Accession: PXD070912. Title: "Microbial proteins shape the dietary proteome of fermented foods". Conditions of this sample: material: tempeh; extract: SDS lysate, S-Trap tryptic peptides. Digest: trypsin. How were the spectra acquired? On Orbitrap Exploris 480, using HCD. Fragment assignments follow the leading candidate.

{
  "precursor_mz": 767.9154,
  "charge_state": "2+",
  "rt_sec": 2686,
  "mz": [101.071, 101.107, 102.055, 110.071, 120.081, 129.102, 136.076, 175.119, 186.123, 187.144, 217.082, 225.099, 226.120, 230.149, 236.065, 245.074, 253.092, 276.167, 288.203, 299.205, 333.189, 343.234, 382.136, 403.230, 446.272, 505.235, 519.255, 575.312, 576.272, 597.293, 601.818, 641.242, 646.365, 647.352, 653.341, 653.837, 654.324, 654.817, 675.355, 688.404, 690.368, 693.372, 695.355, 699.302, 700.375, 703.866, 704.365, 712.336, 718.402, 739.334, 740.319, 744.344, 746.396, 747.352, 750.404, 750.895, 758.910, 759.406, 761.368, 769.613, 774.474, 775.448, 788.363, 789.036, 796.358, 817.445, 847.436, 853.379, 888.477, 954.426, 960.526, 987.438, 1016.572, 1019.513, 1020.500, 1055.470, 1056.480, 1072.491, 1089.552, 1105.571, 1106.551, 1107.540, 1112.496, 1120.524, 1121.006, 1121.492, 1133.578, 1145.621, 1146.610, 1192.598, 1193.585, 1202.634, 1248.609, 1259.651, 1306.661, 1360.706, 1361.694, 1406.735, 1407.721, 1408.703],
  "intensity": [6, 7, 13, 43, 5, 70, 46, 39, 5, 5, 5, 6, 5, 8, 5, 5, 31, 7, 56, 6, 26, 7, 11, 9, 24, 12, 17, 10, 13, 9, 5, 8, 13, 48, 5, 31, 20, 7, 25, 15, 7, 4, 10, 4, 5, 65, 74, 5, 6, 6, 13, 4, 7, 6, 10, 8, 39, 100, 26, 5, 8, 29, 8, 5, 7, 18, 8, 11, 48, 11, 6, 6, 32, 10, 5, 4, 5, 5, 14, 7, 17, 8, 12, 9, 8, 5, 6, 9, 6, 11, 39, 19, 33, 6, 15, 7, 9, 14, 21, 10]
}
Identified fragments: 175.119 y1 +R, 288.203 y2 +L, 646.365 y5 +PFN, 774.474 y6 +K, 1105.571 y9 +SED, 1192.598 y10 +S, 653.341 y11²⁺ +I, 1406.735 y12 +T, 703.866 y12²⁺, 230.149 b2 +KT, 343.234 b3 +I, 761.368 b7, 1133.578 b10 +KPF, 1360.706 b12 +NL, 695.355 y12-NH3²⁺, 744.344 b7-NH3, 101.107 a1, 758.910 parent-H2O²⁺, 759.406 parent-NH3²⁺, 102.055 Imm-E, 120.081 Imm-F, 704.365 y12²⁺ 13C
Assignment: KTISSEDKPFNLR [confident]
Molecular formula: C67H111N19O22 | Calculated monoisotopic mass: 1533.8151 Da | Matched intensity: 33% | Bond coverage: 9 of 12 | Order not fixed by the main ion series: S5-D7, P9-F10